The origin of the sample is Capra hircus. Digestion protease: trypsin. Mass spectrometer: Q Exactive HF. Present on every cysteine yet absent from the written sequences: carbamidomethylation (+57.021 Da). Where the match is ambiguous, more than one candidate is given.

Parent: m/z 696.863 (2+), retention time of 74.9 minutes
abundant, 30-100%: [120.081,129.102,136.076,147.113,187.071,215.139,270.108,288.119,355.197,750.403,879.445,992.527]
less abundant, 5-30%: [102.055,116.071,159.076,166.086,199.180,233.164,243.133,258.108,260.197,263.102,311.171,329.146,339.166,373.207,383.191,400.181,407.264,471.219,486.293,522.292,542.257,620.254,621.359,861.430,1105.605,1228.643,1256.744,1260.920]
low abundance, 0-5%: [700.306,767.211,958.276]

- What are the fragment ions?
  147.113 is y1 | 260.197 is y2 | 407.264 is y3 | 522.292 is y4 | 621.359 is y5 | 750.403 is y6 | 879.445 is y7 | 992.527 is y8 | 1105.605 is y9 | 187.071 is b2 | 288.119 is b3 | 129.102 is y1-18 | 861.430 is y7-18 | 270.108 is b3-18 | 383.191 is b4-18 | 159.076 is a2 | 215.139 is internal-TL | 243.133 is internal-LE | 263.102 is internal-DF | 102.055 is E immonium | 120.081 is F immonium

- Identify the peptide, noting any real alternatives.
  ADTLLEEVDFLK
P(correct): 90%

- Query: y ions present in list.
  y1, y2, y3, y4, y5, y6, y7, y8 and y9.

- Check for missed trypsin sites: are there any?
  None present.